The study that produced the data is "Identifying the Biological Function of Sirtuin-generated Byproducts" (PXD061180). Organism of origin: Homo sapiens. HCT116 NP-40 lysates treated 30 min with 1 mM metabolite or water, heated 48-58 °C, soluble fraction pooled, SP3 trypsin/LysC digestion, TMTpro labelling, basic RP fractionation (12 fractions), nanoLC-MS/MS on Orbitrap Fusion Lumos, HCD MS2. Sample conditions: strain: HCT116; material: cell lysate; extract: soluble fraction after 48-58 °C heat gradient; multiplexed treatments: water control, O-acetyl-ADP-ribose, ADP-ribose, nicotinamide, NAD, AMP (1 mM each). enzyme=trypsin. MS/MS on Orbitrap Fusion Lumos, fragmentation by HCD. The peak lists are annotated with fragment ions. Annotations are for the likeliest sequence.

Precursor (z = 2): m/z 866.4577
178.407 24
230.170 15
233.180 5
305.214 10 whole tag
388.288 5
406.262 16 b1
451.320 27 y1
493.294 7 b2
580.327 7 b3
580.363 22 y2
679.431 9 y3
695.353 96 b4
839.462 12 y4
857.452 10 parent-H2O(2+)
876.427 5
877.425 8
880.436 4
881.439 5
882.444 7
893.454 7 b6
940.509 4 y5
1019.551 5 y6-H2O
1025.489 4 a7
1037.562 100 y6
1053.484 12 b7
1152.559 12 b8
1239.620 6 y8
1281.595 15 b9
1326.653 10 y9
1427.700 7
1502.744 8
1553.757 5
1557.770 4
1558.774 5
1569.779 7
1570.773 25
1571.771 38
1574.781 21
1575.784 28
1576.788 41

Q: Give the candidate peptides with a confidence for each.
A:
* (tmtpro)-TSSDPTC(cam)VEK(tmtpro) [99%]